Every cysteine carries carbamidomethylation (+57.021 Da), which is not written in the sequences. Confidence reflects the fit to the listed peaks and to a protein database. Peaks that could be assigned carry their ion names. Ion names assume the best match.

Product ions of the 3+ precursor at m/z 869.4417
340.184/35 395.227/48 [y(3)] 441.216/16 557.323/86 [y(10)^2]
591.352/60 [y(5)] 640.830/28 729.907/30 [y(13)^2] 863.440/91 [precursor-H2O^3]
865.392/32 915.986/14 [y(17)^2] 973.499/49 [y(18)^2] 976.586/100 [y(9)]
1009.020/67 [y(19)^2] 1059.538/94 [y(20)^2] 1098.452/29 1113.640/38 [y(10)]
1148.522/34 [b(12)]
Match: STGDKTADVTGDLTMHGVTKPVTFK, probable
Mods: none; Elemental formula: C112H184N30O39S; Precursor mass error: -1.0 ppm; Matched intensity: 84%; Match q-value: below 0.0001; Protein match: UPF0312 protein PP_4981 (PP_4981, Q88D47); Location: 115-139; Measured neutral mass: 2605.303 Da

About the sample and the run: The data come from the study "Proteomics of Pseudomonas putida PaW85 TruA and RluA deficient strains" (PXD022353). organism=Pseudomonas putida KT2440. Sample conditions: strain: PaW85 (KT2440 isogenic); material: whole cells; genotype: truA deletion; medium: M9 glucose + casamino acids; time: mid-log phase. The digestion used trypsin. Mass spectrometer: LTQ Orbitrap XL.